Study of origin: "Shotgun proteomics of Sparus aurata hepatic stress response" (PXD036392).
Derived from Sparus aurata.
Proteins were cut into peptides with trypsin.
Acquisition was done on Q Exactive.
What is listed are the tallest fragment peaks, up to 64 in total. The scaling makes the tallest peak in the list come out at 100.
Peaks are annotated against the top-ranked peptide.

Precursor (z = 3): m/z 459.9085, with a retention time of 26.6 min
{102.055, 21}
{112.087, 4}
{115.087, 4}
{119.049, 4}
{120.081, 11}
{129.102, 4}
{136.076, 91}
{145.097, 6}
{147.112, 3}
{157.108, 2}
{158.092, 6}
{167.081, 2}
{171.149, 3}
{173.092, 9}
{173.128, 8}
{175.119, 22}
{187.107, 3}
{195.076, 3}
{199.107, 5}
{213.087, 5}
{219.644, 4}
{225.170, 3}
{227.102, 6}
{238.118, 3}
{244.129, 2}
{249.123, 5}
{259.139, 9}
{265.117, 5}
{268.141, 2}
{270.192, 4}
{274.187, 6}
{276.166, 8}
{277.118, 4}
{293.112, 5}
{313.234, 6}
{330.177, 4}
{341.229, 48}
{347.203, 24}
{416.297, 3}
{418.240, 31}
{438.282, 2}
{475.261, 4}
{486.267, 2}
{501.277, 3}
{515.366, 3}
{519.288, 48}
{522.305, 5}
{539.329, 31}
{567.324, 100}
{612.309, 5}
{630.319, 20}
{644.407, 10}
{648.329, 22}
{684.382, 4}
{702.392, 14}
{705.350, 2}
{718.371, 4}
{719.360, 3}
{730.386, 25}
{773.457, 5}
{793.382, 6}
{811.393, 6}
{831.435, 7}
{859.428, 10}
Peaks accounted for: y1 +R = 175.119 | y2 +T = 276.166 | y3 +A = 347.203 | y4 +A = 418.240 | y5 +T = 519.288 | y6 +E = 648.329 | y7 +Y = 811.393 | b2 +RL = 270.192 | b3 +A = 341.229 | b4 +P = 438.282 | b4^2+ = 219.644 | b5 +E = 567.324 | b6 +Y = 730.386 | b7 +E = 859.428 | y1-H2O = 157.108 | y1-NH3 = 158.092 | y2-NH3 = 259.139 | y3-NH3 = 330.177 | y5-H2O = 501.277 | y6-H2O = 630.319 | y7-H2O = 793.382 | a3 = 313.234 | a5 = 539.329 | a6 = 702.392 | a7 = 831.435 | internal TA-CO = 145.097 | internal TA = 173.092 | internal PE-CO = 199.107 | internal PE = 227.102 | internal TAA = 244.129 | internal EY-CO = 265.117 | internal EY = 293.112 | imm. E = 102.055 | imm. R-NH3 = 112.087 | imm. Y = 136.076
Top candidate: RLAPEYETAATR
Conf.: secure
Formula: C59H96N18O20
Bonds covered: 10 of 11
Source protein: Protein disulfide-isomerase (PDIA3, A0A671XUZ4)
Position in protein: 55-66